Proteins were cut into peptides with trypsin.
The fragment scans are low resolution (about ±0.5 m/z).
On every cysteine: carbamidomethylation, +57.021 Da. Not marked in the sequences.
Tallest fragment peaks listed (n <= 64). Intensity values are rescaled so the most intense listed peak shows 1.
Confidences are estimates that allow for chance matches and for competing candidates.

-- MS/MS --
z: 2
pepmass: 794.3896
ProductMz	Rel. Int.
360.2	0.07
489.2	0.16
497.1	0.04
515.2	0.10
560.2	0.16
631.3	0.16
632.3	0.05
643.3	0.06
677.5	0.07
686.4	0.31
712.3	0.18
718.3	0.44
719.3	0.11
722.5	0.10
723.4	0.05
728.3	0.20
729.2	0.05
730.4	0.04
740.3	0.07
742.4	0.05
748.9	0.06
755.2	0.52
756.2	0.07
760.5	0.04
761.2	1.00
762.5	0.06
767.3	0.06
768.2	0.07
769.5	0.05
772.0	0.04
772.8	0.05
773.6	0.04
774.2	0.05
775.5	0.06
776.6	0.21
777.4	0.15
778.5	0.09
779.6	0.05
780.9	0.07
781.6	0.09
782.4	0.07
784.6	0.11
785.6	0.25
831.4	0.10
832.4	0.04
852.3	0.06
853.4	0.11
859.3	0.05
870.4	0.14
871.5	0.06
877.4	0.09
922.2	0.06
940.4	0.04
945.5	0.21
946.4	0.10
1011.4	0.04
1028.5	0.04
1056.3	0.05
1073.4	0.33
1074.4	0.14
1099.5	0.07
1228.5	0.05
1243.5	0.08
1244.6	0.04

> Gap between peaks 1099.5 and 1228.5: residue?
Measured gap 129.0 versus residue mass 129.0: a match to glutamate (E).

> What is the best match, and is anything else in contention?
TDQGIQNLSAAEANR (very strong, 99%)

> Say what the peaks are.
y7 718.3; y10 1073.4; y13++ 686.4; precursor-H2O++ 785.6; y9 945.5; y4 489.2; y6 631.3; y5 560.2; y10 isotope 1074.4; b8 870.4; b8-NH3 853.4; y7 isotope 719.3; y8 831.4; b5 515.2; y9 isotope 946.4; y12 1243.5; y3 360.2; b11 1099.5; b7-NH3 740.3; b8-H2O 852.3; b8 isotope 871.5; b6 643.3; b12 1228.5; y6 isotope 632.3; b5-H2O 497.1; b10 1028.5; b10-NH3 1011.4; b9-NH3 940.4; y12 isotope 1244.6; y8 isotope 832.4

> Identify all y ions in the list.
y3, y4, y5, y6, y7, y8, y9, y10, y12 and y13.

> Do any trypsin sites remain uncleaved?
Zero.

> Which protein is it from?
Catalase (A0A8W8J4B0), residues 301 to 315; number of other genes with the same peptide: 12.

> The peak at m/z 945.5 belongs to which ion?
You are looking at y9 at m/z 945.5, which corresponds to the last 9 residues (NLSAAEANR), charge 1+.